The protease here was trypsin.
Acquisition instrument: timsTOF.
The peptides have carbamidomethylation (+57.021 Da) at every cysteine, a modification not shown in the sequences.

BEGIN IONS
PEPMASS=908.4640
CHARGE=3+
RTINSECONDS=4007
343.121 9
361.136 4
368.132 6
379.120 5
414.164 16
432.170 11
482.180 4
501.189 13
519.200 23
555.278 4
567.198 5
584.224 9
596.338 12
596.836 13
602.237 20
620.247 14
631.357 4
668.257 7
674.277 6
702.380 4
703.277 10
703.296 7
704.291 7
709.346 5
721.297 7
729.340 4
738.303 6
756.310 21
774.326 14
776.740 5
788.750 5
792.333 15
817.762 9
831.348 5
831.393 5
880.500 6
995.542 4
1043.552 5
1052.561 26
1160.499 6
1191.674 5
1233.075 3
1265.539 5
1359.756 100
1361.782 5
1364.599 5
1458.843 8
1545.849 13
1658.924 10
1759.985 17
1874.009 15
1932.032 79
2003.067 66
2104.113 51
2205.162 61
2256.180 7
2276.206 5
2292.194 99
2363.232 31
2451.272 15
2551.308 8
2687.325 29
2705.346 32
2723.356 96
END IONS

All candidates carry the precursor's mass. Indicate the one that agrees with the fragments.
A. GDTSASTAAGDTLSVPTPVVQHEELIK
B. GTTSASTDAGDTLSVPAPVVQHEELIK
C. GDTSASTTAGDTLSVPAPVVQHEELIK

Chosen: C (GDTSASTTAGDTLSVPAPVVQHEELIK).

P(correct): 99%
Explained peaks:
- y12, 1359.756
- y22, 2292.194
- precursor, 2723.356
- y18, 1932.032
- y19, 2003.067
- y21, 2205.162
- y20, 2104.113
- y23, 2363.232
- y20 2+, 1052.561
- b6, 519.200
- b7-H2O, 602.237
- y16, 1759.985
- b5-H2O, 414.164
- b9, 792.333
- b9-H2O, 774.326
- b7, 620.247
- y10 2+ isotope, 596.836
- y14, 1545.849
- b6-H2O, 501.189
- y10 2+, 596.338
- b5, 432.170
- b8-H2O, 703.277
- y15, 1658.924
- b4-H2O, 343.121
- y25, 2551.308
- b8, 721.297
- b13-H2O, 1160.499
- y16 2+, 880.500
- b10-H2O, 831.348
- y10, 1191.674
- y20-H2O 2+, 1043.552
- b14, 1265.539
- b15, 1364.599
- y8, 995.542
- b4, 361.136
- y5, 631.357